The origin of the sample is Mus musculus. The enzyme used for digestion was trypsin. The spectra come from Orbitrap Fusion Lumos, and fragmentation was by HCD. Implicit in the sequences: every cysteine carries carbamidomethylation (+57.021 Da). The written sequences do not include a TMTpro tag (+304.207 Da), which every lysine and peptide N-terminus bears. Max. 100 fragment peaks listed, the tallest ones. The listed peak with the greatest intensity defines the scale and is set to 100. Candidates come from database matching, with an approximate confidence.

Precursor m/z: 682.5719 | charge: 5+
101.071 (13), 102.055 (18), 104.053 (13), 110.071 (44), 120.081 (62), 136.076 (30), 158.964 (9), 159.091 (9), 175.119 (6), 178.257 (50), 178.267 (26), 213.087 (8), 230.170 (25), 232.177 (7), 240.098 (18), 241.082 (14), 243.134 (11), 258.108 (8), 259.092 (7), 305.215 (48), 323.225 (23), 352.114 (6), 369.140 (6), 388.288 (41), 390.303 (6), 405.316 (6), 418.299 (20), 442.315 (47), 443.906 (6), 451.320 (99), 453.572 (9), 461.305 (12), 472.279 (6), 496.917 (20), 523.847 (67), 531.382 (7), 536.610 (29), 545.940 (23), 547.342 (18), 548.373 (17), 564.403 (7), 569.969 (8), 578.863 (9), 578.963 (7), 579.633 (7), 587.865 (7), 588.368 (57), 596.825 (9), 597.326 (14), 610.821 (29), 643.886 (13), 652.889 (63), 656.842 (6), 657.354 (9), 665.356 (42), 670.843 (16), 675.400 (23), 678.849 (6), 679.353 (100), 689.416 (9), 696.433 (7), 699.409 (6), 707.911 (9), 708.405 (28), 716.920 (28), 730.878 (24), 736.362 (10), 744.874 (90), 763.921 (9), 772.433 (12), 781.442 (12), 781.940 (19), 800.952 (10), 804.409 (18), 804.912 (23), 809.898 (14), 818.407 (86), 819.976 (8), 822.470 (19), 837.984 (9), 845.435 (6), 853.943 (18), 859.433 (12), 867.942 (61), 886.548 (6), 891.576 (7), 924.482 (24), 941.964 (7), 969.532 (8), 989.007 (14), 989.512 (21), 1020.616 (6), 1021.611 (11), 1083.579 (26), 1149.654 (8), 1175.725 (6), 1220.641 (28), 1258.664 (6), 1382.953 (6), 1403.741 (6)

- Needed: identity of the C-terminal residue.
  K (lysine).

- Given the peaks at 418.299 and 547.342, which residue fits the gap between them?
  Gap: 129.043 | Match: glutamine (Q) with deamidation | Residue mass: 129.043

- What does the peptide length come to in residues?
  Residue count: 19.

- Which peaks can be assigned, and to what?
  679.353 is b8++, 451.320 is y1, 744.874 is b9++, 818.407 is b10++, 523.847 is y3++, 652.889 is y5++, 120.081 is immonium F, 867.942 is b11++, 588.368 is y4++, 305.215 is cleaved tag, 442.315 is y2++, 110.071 is immonium H, 136.076 is immonium Y, 610.821 is b7++, 716.920 is y6++, 1220.641 is b7, 708.405 is y6-NH3++, 1083.579 is b6, 924.482 is b12++, 545.940 is b10+++, 675.400 is b3, 989.512 is b13++ iso1, 496.917 is b9+++, 418.299 is b1, 822.470 is b4, 781.940 is y7++ iso1, 547.342 is b2, 102.055 is immonium E, 670.843 is b8-NH3++, 241.082 is int. EE-H2O, 809.898 is b10-NH3++, 989.007 is b13++, 104.053 is immonium M, 101.071 is immonium Q, 643.886 is y5-H2O++, 859.433 is b11-NH3++, 781.442 is y7++, 772.433 is y7-H2O++, 243.134 is int. LE, 736.362 is b9-NH3++, 837.984 is y8++, 707.911 is y6-H2O++, 258.108 is int. Q[Deamidated]Q, 969.532 is b5, 578.963 is b11+++, 259.092 is int. EE, 390.303 is a1, 1175.725 is y4

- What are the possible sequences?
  {"LQ[Deamidated]QFFNHHMFVLEQEEYKK": "98%"}